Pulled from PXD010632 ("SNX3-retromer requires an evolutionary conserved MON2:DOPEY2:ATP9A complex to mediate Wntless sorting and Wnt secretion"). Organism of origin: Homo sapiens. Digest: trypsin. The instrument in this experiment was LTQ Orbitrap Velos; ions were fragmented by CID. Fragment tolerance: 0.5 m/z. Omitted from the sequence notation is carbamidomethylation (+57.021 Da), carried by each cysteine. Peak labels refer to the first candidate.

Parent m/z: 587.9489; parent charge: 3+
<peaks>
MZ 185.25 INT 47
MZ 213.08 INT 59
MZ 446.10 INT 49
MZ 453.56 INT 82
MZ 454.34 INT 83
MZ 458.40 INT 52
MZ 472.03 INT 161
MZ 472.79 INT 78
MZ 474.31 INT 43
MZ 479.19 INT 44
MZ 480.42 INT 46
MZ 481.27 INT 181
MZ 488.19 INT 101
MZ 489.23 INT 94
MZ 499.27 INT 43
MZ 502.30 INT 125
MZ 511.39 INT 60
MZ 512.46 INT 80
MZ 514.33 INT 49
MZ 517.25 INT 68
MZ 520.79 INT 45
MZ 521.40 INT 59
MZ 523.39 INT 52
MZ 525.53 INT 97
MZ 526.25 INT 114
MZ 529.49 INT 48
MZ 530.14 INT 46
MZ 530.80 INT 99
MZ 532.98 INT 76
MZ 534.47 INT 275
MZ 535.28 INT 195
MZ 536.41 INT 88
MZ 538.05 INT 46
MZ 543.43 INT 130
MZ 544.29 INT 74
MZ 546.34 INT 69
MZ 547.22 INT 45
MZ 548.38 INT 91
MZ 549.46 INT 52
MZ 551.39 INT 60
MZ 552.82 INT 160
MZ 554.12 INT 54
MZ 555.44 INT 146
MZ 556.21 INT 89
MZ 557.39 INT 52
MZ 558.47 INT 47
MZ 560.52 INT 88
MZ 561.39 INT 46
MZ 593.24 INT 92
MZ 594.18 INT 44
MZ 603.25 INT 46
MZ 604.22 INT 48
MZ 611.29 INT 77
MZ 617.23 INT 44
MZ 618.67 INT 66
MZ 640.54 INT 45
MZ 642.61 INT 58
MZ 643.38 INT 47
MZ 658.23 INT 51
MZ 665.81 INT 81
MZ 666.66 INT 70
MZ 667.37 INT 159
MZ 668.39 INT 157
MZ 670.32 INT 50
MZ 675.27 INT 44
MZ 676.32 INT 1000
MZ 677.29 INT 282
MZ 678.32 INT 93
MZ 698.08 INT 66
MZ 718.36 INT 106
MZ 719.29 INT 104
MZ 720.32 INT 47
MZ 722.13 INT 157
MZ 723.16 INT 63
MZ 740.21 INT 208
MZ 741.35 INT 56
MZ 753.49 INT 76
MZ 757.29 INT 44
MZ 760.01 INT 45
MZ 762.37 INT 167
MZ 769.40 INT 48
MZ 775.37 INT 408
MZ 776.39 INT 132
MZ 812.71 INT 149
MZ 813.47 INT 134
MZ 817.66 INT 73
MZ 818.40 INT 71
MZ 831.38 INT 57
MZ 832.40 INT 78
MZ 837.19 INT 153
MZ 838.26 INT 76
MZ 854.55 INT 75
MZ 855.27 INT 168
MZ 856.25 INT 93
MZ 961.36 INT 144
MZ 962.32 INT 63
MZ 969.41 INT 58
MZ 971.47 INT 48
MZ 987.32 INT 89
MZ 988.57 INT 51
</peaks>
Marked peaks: 502.30 y4 | 676.32 y6 +SS | 775.37 y7 +V | 454.34 y8^2 +K[+4.0251] | 762.37 y13^2 | 812.71 y14^2 +T | 611.29 b5 | 740.21 b6 +E | 855.27 b7 +D | 987.32 b8 +K[+4.0251] | 593.24 b5-18 | 969.41 b8-18 | 677.29 y6 M+1 | 741.35 b6 M+1 | 776.39 y7 M+1 | 856.25 b7 M+1
Shortlist:
- HTENEEDK[+4.0251]VSSSSFR[+6.0201], 99%
Formula: C65[13C]6H106[2H]4N22O30 | Mass error: +2.2 ppm | Cleavages seen: 8 of 14 | Protein match: Bifunctional coenzyme A synthase (COASY, Q13057) | Position in protein: 323-337 | Taxon: Homo sapiens | Measured neutral mass: 1760.825 Da | Order taken from the database: E3-E5, S12-R15